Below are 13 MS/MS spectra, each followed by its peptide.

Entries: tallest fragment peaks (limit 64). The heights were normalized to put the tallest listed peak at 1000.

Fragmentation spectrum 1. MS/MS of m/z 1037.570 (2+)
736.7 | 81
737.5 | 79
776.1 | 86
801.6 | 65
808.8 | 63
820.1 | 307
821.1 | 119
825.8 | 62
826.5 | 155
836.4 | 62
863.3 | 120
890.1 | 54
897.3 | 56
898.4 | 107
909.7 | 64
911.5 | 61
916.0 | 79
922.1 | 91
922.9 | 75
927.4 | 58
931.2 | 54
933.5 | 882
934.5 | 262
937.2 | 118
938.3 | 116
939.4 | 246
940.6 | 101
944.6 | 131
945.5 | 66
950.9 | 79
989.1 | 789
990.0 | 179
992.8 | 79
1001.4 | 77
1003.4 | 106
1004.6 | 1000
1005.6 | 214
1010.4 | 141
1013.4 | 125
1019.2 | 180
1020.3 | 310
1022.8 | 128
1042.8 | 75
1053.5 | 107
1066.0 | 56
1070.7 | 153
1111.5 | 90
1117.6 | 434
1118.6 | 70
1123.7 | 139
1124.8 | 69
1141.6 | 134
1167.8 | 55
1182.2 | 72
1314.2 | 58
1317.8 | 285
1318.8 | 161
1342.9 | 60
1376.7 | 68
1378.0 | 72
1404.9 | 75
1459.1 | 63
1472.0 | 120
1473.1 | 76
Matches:
1) MTILNAISLLAPVM[+15.9949]GADVTK, strong
Bond coverage: 5 of 19
Measured neutral mass: 2073.125 Da
Peaks accounted for:
- 836.4: y8
- 933.5: y9
- 1004.6: y10
- 1117.6: y11
- 1317.8: y13
- 1070.7: b10
- 1141.6: b11
- 826.5: b8-H2O
- 1123.7: b11-H2O
- 934.5: y9 13C
- 1005.6: y10 13C
- 1118.6: y11 13C
- 1318.8: y13 13C

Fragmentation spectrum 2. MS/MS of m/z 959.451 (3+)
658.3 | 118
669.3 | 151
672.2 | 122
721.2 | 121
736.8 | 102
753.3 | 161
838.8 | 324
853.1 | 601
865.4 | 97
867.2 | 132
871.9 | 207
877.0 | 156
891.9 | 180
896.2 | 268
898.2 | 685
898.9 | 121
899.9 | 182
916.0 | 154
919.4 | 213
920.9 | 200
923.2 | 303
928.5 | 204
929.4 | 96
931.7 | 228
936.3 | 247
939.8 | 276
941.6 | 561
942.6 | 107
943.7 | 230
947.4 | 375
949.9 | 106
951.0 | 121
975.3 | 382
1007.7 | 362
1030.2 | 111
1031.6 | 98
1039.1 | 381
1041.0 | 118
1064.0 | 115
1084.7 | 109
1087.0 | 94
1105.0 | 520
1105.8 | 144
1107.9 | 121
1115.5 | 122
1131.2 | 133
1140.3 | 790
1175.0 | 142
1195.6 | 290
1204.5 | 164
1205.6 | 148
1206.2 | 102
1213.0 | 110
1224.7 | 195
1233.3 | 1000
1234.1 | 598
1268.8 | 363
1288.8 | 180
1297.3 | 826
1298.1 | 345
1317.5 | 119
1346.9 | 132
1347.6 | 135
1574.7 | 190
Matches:
1) ALVGAGEAMQSADGTDMNEELKEPEKR, very strong
Bond coverage: 14 of 26
Measured neutral mass: 2875.331 Da
Peaks accounted for:
- 658.3: y5
- 838.8: y14^2+
- 896.2: y15^2+
- 931.7: y16^2+
- 975.3: y17^2+
- 1039.1: y18^2+
- 1140.3: y20^2+
- 1204.5: y21^2+
- 1233.3: y22^2+
- 1268.8: y23^2+
- 1297.3: y24^2+
- 1346.9: y25^2+
- 898.2: y25^3+
- 669.3: b8
- 928.5: b10
- 1175.0: b23^2+
- 916.0: b19-H2O^2+
- 929.4: b10 13C

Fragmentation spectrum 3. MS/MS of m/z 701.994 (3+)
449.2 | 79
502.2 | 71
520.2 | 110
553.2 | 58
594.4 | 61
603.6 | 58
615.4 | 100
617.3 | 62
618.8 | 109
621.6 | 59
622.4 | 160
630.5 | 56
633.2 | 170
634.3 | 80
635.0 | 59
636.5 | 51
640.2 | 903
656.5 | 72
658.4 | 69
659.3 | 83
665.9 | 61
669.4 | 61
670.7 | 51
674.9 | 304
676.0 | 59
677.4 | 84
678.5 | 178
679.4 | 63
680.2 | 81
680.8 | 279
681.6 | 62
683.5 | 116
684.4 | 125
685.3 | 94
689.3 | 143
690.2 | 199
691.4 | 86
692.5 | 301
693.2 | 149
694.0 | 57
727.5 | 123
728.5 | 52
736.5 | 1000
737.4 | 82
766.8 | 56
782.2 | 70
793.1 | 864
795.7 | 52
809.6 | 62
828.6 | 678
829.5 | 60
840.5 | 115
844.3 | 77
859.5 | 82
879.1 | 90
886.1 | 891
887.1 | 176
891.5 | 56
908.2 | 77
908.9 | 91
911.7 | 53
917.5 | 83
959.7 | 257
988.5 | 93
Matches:
1) ADM[+15.9949]DALPLQELYEWEHK, strong
Bond coverage: 8 of 16
Measured neutral mass: 2102.960 Da
Peaks accounted for:
- 891.5: y6
- 736.5: y11^2+
- 793.1: y12^2+
- 828.6: y13^2+
- 886.1: y14^2+
- 959.7: y15^2+
- 640.2: y15^3+
- 678.5: y16^3+
- 449.2: b4
- 520.2: b5
- 633.2: b6
- 689.3: b12^2+
- 502.2: b5-H2O
- 634.3: b6 13C

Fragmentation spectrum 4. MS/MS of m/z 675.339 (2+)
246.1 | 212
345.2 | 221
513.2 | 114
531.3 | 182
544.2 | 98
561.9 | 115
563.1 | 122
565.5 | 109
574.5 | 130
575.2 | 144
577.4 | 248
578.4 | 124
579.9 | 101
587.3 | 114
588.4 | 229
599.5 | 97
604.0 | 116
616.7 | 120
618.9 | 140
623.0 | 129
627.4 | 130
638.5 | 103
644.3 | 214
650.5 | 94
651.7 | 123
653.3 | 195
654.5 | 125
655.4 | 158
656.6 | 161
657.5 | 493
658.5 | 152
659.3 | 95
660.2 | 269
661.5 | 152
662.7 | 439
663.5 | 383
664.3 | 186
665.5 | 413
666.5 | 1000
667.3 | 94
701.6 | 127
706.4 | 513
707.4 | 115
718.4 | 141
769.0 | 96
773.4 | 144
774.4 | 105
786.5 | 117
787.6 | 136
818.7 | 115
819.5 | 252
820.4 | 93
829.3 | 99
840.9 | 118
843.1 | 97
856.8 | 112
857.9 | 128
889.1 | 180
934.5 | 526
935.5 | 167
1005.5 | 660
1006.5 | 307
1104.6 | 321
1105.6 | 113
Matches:
1) MNVADIESTLTR, very strong
Bond coverage: 6 of 11
Measured neutral mass: 1348.663 Da
Peaks accounted for:
- 577.4: y5
- 706.4: y6
- 819.5: y7
- 934.5: y8
- 1005.5: y9
- 1104.6: y10
- 246.1: b2
- 345.2: b3
- 531.3: b5
- 644.3: b6
- 773.4: b7
- 513.2: b5-H2O
- 627.4: b6-NH3
- 666.5: precursor-H2O^2+
- 578.4: y5 13C
- 707.4: y6 13C
- 820.4: y7 13C
- 935.5: y8 13C
- 1006.5: y9 13C
- 1105.6: y10 13C

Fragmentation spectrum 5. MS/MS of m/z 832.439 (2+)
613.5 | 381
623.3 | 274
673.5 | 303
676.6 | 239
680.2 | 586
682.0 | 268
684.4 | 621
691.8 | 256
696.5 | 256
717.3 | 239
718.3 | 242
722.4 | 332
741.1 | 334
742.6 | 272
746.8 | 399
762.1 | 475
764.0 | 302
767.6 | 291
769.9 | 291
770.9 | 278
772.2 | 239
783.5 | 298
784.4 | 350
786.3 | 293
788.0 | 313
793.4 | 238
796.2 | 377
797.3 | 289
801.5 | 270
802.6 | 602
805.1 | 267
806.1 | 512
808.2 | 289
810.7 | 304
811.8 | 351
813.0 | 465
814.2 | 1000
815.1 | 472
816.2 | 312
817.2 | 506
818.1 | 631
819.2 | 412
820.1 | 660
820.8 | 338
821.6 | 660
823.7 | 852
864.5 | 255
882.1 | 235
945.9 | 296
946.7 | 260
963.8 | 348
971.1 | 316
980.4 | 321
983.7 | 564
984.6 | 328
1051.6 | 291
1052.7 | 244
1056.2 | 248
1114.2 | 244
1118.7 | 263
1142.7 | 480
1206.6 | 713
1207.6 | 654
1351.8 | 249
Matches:
1) DVVGSPYYVAPEVLR, strong
Bond coverage: 5 of 14
Measured neutral mass: 1662.863 Da
Peaks accounted for:
- 613.5: y5
- 684.4: y6
- 783.5: y7
- 1206.6: y10
- 718.3: b7
- 980.4: b9
- 1051.6: b10
- 823.7: precursor-H2O^2+
- 1052.7: b10 13C
- 1207.6: y10 13C

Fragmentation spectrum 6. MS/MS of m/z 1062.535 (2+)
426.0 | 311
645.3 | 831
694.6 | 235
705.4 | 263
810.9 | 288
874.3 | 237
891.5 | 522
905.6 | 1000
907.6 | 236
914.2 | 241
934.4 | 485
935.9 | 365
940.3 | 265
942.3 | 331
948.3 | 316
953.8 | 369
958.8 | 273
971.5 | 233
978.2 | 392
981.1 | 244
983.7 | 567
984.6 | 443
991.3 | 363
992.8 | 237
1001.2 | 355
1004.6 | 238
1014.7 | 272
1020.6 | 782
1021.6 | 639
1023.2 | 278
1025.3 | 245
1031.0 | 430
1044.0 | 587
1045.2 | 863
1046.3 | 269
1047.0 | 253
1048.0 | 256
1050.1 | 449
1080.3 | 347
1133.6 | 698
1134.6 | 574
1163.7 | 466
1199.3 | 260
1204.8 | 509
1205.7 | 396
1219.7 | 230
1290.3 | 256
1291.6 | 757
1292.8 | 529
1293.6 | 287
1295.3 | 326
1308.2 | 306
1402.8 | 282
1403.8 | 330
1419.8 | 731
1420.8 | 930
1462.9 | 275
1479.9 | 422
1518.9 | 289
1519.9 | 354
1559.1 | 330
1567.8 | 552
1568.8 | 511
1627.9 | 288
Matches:
1) VNNDYVQSALDFIELQQK, strong
Bond coverage: 8 of 17
Measured neutral mass: 2123.055 Da
Peaks accounted for:
- 645.3: y5
- 905.6: y7
- 1020.6: y8
- 1133.6: y9
- 1204.8: y10
- 1291.6: y11
- 1419.8: y12
- 1518.9: y13
- 705.4: b6
- 1219.7: b11
- 1479.9: b13
- 1402.8: y12-NH3
- 1462.9: b13-NH3
- 1021.6: y8 13C
- 1134.6: y9 13C
- 1205.7: y10 13C
- 1292.8: y11 13C

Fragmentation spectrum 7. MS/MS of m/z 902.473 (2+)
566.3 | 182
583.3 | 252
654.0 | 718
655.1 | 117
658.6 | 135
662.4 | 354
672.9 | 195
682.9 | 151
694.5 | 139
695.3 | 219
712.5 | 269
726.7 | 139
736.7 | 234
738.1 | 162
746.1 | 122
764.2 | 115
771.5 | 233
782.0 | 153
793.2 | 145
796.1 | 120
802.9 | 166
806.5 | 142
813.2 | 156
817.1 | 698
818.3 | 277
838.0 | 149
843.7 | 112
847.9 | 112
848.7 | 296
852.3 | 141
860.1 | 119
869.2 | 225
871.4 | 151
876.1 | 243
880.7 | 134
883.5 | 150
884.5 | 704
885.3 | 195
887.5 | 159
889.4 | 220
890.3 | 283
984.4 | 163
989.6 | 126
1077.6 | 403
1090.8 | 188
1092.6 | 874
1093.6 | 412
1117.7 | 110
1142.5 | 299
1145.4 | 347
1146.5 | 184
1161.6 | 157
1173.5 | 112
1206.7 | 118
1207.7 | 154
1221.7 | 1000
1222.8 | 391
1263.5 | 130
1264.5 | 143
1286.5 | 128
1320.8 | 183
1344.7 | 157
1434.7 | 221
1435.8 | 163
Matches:
1) AANINVEPFWPSLFAK, strong
Bond coverage: 5 of 15
Measured neutral mass: 1802.931 Da
Peaks accounted for:
- 662.4: y6
- 1092.6: y9
- 1221.7: y10
- 1320.8: y11
- 1434.7: y12
- 583.3: b6
- 712.5: b7
- 1142.5: b10
- 566.3: b6-NH3
- 695.3: b7-NH3
- 1093.6: y9 13C
- 1222.8: y10 13C
- 1435.8: y12 13C

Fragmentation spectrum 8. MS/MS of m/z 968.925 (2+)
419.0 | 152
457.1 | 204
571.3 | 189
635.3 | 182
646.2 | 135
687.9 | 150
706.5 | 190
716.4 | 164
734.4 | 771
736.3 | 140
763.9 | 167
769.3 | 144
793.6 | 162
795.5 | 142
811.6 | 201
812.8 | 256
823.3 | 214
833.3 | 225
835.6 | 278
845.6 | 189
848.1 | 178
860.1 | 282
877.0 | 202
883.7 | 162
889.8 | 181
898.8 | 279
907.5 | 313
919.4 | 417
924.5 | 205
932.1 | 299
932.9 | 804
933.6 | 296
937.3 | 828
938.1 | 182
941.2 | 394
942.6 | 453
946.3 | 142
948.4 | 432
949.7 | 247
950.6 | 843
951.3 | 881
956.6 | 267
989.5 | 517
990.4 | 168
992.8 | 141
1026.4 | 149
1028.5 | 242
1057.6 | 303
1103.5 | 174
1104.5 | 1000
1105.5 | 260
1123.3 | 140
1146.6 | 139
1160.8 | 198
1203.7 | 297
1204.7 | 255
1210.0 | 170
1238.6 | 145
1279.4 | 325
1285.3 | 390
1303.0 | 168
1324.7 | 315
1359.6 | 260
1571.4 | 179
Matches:
1) DGDEAM[+15.9949]VVDPVSSNSSPSK, strong
Bond coverage: 6 of 18
Measured neutral mass: 1935.835 Da
Peaks accounted for:
- 706.5: y7
- 793.6: y8
- 989.5: y10
- 1104.5: y11
- 1203.7: y12
- 635.3: b6
- 734.4: b7
- 833.3: b8
- 948.4: b9
- 716.4: b7-H2O
- 990.4: y10 13C
- 1105.5: y11 13C
- 1204.7: y12 13C

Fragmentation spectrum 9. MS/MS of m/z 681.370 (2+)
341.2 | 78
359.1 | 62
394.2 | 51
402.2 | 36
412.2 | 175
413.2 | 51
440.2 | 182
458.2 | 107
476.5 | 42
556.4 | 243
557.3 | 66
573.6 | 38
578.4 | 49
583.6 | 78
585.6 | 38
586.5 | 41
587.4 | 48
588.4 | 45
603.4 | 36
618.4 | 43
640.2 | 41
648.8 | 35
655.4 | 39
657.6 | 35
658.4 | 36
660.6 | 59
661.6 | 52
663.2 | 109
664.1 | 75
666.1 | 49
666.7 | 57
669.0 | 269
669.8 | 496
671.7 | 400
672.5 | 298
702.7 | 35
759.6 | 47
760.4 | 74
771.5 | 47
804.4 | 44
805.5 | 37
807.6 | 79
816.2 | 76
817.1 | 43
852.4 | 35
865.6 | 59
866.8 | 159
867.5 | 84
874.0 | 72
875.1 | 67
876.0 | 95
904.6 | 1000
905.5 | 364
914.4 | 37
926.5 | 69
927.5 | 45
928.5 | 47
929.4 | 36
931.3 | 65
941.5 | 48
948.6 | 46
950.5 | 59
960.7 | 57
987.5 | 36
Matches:
1) ENDVPAYILSLK, strong
Bond coverage: 3 of 11
Measured neutral mass: 1360.725 Da
Peaks accounted for:
- 807.6: y7
- 904.6: y8
- 359.1: b3
- 458.2: b4
- 556.4: y5-NH3
- 341.2: b3-H2O
- 440.2: b4-H2O
- 557.3: y5-NH3 13C
- 905.5: y8 13C

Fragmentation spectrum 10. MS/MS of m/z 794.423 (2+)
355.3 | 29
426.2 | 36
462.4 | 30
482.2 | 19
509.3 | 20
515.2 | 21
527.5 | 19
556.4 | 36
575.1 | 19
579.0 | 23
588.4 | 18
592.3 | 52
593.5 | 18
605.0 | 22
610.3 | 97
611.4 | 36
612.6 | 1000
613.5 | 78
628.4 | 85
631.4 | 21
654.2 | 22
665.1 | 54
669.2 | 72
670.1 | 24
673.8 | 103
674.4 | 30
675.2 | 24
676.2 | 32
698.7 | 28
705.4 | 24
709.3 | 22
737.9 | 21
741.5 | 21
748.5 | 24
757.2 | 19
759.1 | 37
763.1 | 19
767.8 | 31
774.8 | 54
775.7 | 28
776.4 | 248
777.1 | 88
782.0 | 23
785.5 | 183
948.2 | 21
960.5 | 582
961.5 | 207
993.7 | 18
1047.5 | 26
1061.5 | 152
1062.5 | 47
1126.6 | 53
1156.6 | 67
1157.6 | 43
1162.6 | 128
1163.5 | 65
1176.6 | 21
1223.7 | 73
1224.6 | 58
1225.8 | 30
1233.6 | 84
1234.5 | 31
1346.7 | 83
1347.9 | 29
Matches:
1) LQLATTPSTSAVQDR, very strong
Bond coverage: 7 of 14
Measured neutral mass: 1586.831 Da
Peaks accounted for:
- 776.4: y7
- 960.5: y9
- 1061.5: y10
- 1162.6: y11
- 1233.6: y12
- 1346.7: y13
- 673.8: y13^2+
- 737.9: y14^2+
- 355.3: b3
- 426.2: b4
- 628.4: b6
- 509.3: b5-H2O
- 610.3: b6-H2O
- 785.5: precursor-H2O^2+
- 961.5: y9 13C
- 1062.5: y10 13C
- 1163.5: y11 13C
- 1234.5: y12 13C
- 1347.9: y13 13C

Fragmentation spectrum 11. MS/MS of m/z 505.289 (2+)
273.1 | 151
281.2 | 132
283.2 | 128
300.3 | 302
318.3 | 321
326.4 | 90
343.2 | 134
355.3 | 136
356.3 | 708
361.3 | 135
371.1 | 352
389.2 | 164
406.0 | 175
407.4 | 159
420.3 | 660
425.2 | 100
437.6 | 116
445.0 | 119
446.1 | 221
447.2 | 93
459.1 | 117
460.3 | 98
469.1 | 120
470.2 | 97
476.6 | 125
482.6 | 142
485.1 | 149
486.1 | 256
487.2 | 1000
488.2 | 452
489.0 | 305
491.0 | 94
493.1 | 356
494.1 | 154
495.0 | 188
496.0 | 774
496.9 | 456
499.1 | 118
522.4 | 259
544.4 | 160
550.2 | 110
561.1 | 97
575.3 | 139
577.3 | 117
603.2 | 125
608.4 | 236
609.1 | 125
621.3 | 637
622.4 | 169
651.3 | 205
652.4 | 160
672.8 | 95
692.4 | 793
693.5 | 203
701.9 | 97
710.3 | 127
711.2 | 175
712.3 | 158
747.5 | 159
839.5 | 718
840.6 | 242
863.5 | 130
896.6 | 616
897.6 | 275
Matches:
1) IGFAVDFLK, very strong
Bond coverage: 7 of 8
Measured neutral mass: 1008.563 Da
Peaks accounted for:
- 407.4: y3
- 522.4: y4
- 621.3: y5
- 692.4: y6
- 839.5: y7
- 420.3: y7^2+
- 896.6: y8
- 318.3: b3
- 603.2: b6
- 863.5: b8
- 300.3: b3-H2O
- 389.2: b4 or y3-H2O
- 496.0: precursor-H2O^2+
- 622.4: y5 13C
- 693.5: y6 13C
- 840.6: y7 13C
- 897.6: y8 13C

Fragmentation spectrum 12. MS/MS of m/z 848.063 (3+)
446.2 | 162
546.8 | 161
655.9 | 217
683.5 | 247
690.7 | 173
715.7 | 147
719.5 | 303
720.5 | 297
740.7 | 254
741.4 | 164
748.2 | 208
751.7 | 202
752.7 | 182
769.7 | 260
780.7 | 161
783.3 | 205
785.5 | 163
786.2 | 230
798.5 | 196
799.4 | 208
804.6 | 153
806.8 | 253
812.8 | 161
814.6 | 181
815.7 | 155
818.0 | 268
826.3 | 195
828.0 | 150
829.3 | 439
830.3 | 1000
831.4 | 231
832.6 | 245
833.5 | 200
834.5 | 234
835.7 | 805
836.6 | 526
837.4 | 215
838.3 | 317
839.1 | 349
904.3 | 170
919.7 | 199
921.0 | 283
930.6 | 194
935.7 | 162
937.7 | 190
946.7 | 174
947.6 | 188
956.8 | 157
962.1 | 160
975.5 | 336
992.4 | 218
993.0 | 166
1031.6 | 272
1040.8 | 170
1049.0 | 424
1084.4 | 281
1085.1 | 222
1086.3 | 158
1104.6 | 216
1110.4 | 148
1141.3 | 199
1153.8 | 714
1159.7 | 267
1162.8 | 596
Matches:
1) AM[+15.9949]PSTDESSTSSSVQTEELLADLK, strong
Bond coverage: 6 of 23
Measured neutral mass: 2541.167 Da
Peaks accounted for:
- 446.2: y4
- 930.6: y8
- 1031.6: y9
- 1159.7: y10
- 1162.8: y22^2+
- 1110.4: b11
- 1049.0: b20^2+
- 904.3: b9-H2O

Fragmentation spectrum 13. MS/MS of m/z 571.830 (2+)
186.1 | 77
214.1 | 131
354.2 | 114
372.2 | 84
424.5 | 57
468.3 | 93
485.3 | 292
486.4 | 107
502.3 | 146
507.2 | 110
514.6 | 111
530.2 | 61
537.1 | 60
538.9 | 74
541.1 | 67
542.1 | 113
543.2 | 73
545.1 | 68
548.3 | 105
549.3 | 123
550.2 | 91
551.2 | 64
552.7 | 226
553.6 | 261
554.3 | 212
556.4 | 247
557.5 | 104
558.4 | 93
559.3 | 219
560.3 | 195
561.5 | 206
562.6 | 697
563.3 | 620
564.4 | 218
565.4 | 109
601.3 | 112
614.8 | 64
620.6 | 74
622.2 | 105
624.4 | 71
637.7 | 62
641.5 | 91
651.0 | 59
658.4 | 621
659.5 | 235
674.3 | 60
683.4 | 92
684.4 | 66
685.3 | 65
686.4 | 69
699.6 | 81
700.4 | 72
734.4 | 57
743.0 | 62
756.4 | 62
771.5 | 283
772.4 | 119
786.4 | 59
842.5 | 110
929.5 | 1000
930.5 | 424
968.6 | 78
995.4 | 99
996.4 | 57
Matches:
1) NVSAIGVDLVR, very strong
Bond coverage: 8 of 10
Measured neutral mass: 1141.645 Da
Peaks accounted for:
- 502.3: y4
- 601.3: y5
- 658.4: y6
- 771.5: y7
- 842.5: y8
- 929.5: y9
- 214.1: b2
- 372.2: b4
- 485.3: b5
- 756.4: b8
- 968.6: b10
- 354.2: b4-H2O
- 468.3: b5-NH3
- 624.4: b7-NH3
- 186.1: a2
- 562.6: precursor-H2O^2+
- 486.4: b5 13C
- 659.5: y6 13C
- 772.4: y7 13C
- 930.5: y9 13C

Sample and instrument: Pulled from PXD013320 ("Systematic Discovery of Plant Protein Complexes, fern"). The material is from Ceratopteris richardii. Native protein complexes of fern (Ceratopteris richardii) frond extract were separated by size exclusion chromatography to profile co-fractionating proteins. Runs are consecutive fractions of a single separation, with no treatment comparison. Digestion enzyme: trypsin. Run on Orbitrap Fusion. Fragment tolerance: 0.5 m/z.